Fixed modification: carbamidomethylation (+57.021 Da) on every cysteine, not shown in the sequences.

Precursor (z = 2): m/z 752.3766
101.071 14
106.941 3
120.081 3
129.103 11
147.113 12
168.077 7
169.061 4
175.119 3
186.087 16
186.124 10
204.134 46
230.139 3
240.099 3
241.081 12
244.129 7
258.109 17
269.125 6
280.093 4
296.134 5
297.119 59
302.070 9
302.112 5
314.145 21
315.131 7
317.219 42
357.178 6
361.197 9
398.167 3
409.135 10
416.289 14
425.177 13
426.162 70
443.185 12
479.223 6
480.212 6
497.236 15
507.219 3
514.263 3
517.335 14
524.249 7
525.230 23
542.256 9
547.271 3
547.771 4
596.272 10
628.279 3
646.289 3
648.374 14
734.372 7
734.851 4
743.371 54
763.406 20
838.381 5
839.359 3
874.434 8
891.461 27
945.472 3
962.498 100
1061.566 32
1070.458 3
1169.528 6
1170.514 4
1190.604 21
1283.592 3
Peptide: QGQEVAQDMTVLGK, probability 99%
Modifications: none | Taxon: Liquorilactobacillus hordei | Neutral mass: 1502.739 Da
Assignments:
ion	m/z
a1	101.071
y1-18	129.103
y1	147.113
b2-18	168.077
b2-17	169.061
b2	186.087
y2-18	186.124
y2	204.134
int(QE-18)	240.099
int(QE)	258.109
b3-18	296.134
b3-17	297.119
b3	314.145
int(GQE)	315.131
y3	317.219
int(QEV)	357.178
y4	416.289
b4-18	425.177
b4-17	426.162
b4	443.185
a5	514.263
y5	517.335
b5-18	524.249
b5-17	525.230
b5	542.256
b6-17	596.272
y6	648.374
prec-18^2	743.371
y7	763.406
b8-17	839.359
y8-17	874.434
y8	891.461
y9-17	945.472
y9	962.498
y10	1061.566
b10-18	1070.458
b11-18	1169.528
b11-17	1170.514
y11	1190.604
b12-17	1283.592

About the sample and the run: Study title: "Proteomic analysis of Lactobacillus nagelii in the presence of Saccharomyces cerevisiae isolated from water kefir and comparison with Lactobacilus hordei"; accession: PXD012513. Conditions of this sample: organism: Liquorilactobacillus hordei; strain: TMW 1.1822; material: whole culture cells; treatment: none (single culture); time: 10 hour; medium: water kefir medium. Proteolytic enzyme: trypsin. Spectra from Q Exactive HF, fragmentation method HCD.